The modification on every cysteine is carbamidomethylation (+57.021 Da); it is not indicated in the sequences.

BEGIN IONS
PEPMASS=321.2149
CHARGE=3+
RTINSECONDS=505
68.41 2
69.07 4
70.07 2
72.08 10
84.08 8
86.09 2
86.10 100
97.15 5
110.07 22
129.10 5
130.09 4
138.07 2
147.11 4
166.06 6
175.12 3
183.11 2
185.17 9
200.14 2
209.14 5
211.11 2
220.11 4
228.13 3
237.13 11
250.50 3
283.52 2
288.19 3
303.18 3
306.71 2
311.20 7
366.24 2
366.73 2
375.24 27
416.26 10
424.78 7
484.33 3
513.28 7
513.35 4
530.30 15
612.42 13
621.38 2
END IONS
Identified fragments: y1 +K 147.11, y4 +RPL 513.35, y5 +V 612.42, y5++ 306.71, y6++ +H 375.24, y6+++ 250.50, y7++ +V 424.78, y7+++ 283.52, y1-H2O 129.10, y1-NH3 130.09, y6-NH3++ 366.73, y7-NH3++ 416.26, a2 185.17, int VH-CO 209.14, int VH 237.13, immonium P 70.07, immonium V 72.08, immonium K-NH3 84.08, immonium L/I 86.10, immonium H 110.07
Suggested sequence: IVHVRPLK
Est. probability: 99%
Theoretical neutral mass: 960.6233 Da; Intensity explained: 76%; Cleavages seen: 5 of 7; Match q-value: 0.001

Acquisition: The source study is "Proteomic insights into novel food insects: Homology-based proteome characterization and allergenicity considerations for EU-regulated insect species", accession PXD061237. Sample conditions: material: dried whole insect powder. The peptides result from digestion with trypsin. Spectra were acquired on Q Exactive HF.